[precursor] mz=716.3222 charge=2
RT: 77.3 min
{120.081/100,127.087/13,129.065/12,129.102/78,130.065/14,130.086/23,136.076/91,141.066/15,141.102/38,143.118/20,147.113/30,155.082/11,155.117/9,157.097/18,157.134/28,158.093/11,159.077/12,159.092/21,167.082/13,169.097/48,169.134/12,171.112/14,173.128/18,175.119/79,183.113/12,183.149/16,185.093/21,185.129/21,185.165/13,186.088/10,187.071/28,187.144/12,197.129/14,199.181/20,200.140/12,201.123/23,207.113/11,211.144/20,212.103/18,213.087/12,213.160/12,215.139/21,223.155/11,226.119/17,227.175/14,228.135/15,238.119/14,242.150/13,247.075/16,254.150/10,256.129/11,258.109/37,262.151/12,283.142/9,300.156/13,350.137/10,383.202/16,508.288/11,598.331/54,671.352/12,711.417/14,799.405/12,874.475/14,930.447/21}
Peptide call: MDSPAMQYFVSR (99%)
Matched intensity: 28%; Bonds covered: 7 of 11; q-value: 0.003
Ion assignments: 175.119 [y1] | 262.151 [y2] | 508.288 [y4] | 671.352 [y5] | 799.405 [y6] | 930.447 [y7] | 247.075 [b2] | 158.093 [y1-17] | 238.119 [internal-SPA-18] | 256.129 [internal-SPA] | 120.081 [imm F] | 136.076 [imm Y]

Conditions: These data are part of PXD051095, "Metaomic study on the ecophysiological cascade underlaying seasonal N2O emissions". Long-term metaproteomics, resolved with metagenomes, was combined with ex situ kinetic tests to study the ecophysiology of a nitrous oxide (N2O)-emitting wastewater treatment plant community across seasons. The aim was to find the environmental and operational triggers of nitrification imbalance that lead to N2O emissions. Runs are activated sludge biomass samples collected over time. Experimental condition: organism: wastewater treatment plant microbial community; extract: total protein, tryptic peptides. Digest: trypsin. MS instrument: Q Exactive Plus | fragmentation: HCD.